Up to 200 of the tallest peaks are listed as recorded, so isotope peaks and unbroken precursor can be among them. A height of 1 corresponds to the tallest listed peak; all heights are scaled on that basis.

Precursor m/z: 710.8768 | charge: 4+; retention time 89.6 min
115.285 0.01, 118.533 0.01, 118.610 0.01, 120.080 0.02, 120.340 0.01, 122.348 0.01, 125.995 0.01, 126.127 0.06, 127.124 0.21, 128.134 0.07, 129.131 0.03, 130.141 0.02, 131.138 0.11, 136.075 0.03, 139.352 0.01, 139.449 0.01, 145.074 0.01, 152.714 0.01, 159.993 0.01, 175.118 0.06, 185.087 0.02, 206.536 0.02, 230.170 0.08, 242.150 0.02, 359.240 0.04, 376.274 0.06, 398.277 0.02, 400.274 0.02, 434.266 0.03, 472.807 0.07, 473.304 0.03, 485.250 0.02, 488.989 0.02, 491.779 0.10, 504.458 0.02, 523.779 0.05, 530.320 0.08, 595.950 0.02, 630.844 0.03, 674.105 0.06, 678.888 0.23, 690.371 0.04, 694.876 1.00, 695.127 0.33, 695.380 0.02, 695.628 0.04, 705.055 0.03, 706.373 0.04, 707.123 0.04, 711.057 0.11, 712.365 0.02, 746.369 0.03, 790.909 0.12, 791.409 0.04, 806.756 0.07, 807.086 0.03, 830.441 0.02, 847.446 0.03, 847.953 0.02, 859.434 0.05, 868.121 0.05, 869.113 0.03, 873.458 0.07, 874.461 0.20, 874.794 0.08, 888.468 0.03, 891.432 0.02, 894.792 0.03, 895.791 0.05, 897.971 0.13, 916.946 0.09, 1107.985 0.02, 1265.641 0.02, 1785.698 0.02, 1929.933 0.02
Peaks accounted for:
mz,ion
175.12,y(1) +R
359.24,y(3) +AI
472.81,y(6)^2+ +VK[+229.1629]E
530.32,y(7)^2+ +D
790.91,y(11)^2+
847.45,y(12)^2+ +I
897.97,y(13)^2+ +T
400.27,b(2) +[+229.1629]-LG
523.78,b(7)^2+
630.84,b(9)^2+ +TI
891.43,b(13)^2+
694.88,p-CH4SO^4+
706.37,p-H2O^4+
136.08,imm(Y)
230.17,tag ion
126.13,tag reporter
127.12,tag reporter
128.13,tag reporter
129.13,tag reporter
130.14,tag reporter
131.14,tag reporter
473.30,y(6)^2+ 13C
695.13,p-CH4SO^4+ 13C
695.38,p-CH4SO^4+ 13C2
695.63,p-CH4SO^4+ 13C3
791.41,y(11)^2+ 13C
847.95,y(12)^2+ 13C
Peptide call: [+229.1629]-LGLM[+15.9949]RDDTIYENDDVK[+229.1629]EAIR
Probability: 0.90
Precursor mass error: -0.4 ppm; Share of listed intensity explained: 59%; Protein match: Cytochrome b-c1 complex subunit 7 (UQCRB, A0ABI7YQP3); Order taken from the database: L1-G2, L3-D7, Y10-D13, V15-E17, A18-I19

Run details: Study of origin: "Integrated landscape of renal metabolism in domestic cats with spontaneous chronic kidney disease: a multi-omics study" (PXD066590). The sample material stems from Felis catus. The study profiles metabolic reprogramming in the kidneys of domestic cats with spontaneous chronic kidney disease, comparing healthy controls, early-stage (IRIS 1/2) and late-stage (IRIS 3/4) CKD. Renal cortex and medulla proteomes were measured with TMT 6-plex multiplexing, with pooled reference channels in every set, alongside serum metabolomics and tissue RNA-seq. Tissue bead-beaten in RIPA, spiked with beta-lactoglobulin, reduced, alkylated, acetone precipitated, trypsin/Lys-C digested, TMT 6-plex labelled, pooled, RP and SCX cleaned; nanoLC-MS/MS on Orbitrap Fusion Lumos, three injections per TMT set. Sample conditions: material: kidney medulla. The sample was digested using trypsin. The data come from Orbitrap Fusion Lumos.